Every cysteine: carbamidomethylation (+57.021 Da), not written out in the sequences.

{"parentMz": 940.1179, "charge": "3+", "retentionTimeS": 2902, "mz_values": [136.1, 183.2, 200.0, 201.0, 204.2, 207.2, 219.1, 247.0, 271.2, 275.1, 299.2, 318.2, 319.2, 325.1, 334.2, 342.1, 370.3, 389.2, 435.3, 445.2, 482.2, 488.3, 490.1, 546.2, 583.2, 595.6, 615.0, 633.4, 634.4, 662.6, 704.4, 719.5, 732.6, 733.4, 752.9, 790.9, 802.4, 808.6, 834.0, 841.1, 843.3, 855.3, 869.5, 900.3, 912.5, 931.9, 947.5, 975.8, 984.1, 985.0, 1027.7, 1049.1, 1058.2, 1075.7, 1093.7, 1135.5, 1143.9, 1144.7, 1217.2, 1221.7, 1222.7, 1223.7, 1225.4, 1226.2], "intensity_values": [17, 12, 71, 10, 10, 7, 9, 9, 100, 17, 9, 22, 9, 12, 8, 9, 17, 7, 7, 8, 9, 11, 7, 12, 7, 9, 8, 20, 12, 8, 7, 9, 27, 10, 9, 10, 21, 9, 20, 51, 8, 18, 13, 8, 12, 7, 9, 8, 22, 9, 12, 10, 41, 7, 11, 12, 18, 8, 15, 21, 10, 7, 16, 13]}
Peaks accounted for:
| m/z | ion |
|---|---|
| 204.2 | y2 +GK |
| 275.1 | y3 +A |
| 633.4 | y7 |
| 732.6 | y8 +V |
| 869.5 | y9 +H |
| 1027.7 | y11 +GT |
| 583.2 | y12(2+) +H |
| 1221.7 | y13 +G |
| 704.4 | y15(2+) +SV |
| 984.1 | y21(2+) |
| 1143.9 | y24(2+) +TAF |
| 1225.4 | y25(2+) +Y |
| 200.0 | b2 +AQ |
| 271.2 | b3 +A |
| 370.3 | b4 +V |
| 1093.7 | b22(2+) |
| 183.2 | b2-17 |
| 975.8 | b20(2+) or y21-17(2+) |
| 136.1 | Y immonium |
| 733.4 | y8 M+1 |
| 1222.7 | y13 M+1 |
Putative peptide: AQAVYTAFSGDNADSVGHGTHVSGTIAGK [very high, 99%]
Formula: C120H184N36O43
Precursor mass error: +0.0 ppm
Intensity explained: 46%

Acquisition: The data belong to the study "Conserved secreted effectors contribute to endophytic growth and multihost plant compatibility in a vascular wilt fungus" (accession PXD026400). Species sampled: Fusarium oxysporum f. sp. lycopersici 4287. Recorded for this sample: strain: 4287; extract: secreted proteins, 3 kDa cutoff concentrate, in-gel trypsin digest. Digestion enzyme: trypsin. Acquisition instrument: LTQ Orbitrap Elite. Fragment m/z values are accurate only to about 0.5.